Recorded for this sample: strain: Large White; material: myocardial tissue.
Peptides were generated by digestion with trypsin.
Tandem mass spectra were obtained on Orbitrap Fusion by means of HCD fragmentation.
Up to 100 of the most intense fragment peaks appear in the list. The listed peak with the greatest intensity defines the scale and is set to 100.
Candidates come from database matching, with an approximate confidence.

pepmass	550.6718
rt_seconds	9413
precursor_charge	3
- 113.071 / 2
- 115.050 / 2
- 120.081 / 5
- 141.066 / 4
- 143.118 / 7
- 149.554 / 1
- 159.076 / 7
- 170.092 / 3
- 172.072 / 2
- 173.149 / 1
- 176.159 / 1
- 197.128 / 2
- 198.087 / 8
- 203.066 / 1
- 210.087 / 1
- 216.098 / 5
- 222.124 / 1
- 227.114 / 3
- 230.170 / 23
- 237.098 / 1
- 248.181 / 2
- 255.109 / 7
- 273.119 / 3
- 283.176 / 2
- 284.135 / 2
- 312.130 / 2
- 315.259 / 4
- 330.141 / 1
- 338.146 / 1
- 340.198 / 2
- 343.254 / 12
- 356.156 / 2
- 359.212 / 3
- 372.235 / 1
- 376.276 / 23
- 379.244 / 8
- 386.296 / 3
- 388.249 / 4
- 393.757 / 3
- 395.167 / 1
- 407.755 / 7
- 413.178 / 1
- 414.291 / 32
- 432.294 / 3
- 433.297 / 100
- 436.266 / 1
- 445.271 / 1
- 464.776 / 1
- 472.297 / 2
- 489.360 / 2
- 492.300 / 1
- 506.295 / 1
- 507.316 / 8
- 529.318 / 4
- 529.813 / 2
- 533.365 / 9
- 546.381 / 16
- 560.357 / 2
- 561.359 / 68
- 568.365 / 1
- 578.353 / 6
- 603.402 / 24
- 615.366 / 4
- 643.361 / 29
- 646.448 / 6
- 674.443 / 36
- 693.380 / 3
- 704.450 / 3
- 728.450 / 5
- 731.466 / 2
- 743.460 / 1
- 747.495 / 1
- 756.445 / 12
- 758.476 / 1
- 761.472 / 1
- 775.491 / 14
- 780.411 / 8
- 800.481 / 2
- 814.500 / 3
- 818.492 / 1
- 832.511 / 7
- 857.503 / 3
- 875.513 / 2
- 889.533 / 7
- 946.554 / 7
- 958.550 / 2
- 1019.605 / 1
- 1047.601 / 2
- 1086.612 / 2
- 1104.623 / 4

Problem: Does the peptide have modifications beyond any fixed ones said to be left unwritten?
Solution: The answer is yes: a TMT 6/10/11-plex tag on the N-terminus and a TMT 6/10/11-plex tag on K13.

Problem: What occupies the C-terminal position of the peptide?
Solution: That is lysine (K).

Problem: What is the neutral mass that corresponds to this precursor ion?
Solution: It is 1648.994 Da, since (m/z − 1.00728) × 3 gives that value.

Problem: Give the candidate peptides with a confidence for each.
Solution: [+229.1629]-LAFITGGGTGIGK[+229.1629], very high

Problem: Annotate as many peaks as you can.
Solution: {"115.050": "int GG", "120.081": "Imm-F", "141.066": "int TG-H2O", "159.076": "int TG", "172.072": "int GGG", "198.087": "int TGG-H2O", "216.098": "int TGG", "230.170": "whole tag", "273.119": "int TGGG", "315.259": "a1", "343.254": "b1", "372.235": "y6-H2O++", "376.276": "y1", "386.296": "a2", "414.291": "b2", "433.297": "y2", "533.365": "a3", "546.381": "y3", "561.359": "b3", "603.402": "y4", "646.448": "a4", "674.443": "b4", "704.450": "y5", "743.460": "y6-H2O", "747.495": "a5", "761.472": "y6", "775.491": "b5", "800.481": "y7-H2O", "814.500": "b6-H2O", "818.492": "y7", "832.511": "b6", "857.503": "y8-H2O", "875.513": "y8", "889.533": "b7", "946.554": "b8", "958.550": "y9-H2O", "1019.605": "a9", "1047.601": "b9", "1086.612": "b10-H2O", "1104.623": "b10"}
Likely also present: [+229.1629]-EIGNIISDAMK[+229.1629] (3+, m/z 550.32): b2 472.297, y2 507.316, b3 529.318, y3 578.353, b4 643.361, y4 693.380, b5 756.445, y5 780.411